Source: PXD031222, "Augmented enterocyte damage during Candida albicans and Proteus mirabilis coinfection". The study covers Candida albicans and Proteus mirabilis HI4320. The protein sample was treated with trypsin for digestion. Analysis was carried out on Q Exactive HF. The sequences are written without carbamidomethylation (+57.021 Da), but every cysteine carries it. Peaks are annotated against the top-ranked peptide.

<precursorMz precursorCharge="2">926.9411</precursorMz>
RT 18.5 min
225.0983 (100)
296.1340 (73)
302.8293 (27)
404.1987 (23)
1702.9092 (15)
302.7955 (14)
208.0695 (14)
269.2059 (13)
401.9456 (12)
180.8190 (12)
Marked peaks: b2 at 225.0983; b3 at 296.1340; y3-H2O at 404.1987
Call: SHAPYSHSHSGIAVQM[+15.9949]K
Chance of being right: 60%